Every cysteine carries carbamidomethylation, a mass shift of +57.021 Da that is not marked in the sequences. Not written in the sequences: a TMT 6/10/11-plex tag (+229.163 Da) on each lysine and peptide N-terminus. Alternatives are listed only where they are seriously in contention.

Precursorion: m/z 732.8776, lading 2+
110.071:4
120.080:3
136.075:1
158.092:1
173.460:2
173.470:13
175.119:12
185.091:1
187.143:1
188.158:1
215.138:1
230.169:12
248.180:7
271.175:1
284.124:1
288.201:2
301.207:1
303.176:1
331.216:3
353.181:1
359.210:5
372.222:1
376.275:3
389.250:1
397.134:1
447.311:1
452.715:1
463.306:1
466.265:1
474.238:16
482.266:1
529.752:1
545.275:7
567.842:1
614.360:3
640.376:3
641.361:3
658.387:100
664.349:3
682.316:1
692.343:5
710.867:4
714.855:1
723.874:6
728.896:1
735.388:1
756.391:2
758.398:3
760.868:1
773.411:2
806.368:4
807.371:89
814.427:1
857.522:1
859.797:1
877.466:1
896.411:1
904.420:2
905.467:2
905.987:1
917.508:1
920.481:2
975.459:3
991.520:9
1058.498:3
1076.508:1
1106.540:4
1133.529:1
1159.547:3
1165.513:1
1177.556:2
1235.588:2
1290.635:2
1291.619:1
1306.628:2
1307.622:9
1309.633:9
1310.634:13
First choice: EDAFDPATTIR, probability 99%
Formula: C61[13C]4H102N15[15N]O22
Theoretical neutral mass: 1463.7459 Da
Error: -3.6 ppm
Intensity explained: 73%
Protein: Elongator complex protein 2 (CTHT_0062040, G0SE12)
Residues: 563-573
Species: Chaetomium thermophilum
Assignments: imm. F 120.080; y1-NH3 158.092; y1 175.119; int. TI-CO 187.143; int. TI 215.138; cleaved tag 230.169; y2-NH3 271.175; int. DPA 284.124; y2 288.201; a1 331.216; b1 359.210; y3-NH3 372.222; y3 389.250; b2 474.238; b3 545.275; y6-H2O 640.376; y6-NH3 641.361; y6 658.387; a4 664.349; b4 692.343; p-H2O^2 723.874; y7-NH3 756.391; y7 773.411; b5 807.371; b6 904.420; y8 920.481; b7 975.459; y9 991.520; b8-H2O 1058.498; b8 1076.508; y10 1106.540; b9-H2O 1159.547; b9 1177.556; b10 1290.635

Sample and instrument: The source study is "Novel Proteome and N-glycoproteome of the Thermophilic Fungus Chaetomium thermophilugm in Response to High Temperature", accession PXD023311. The sample derives from Thermochaetoides thermophila. Sample details: strain: CGMCC 3.17990; material: mycelium; medium: CCM medium; time: 3 days growth; temperature: 30, 50 and 55 °C mixed in one TMT set; fraction: 4. The proteins underwent trypsin digestion. Fragmentation was carried out by HCD, with Q Exactive Plus as the instrument.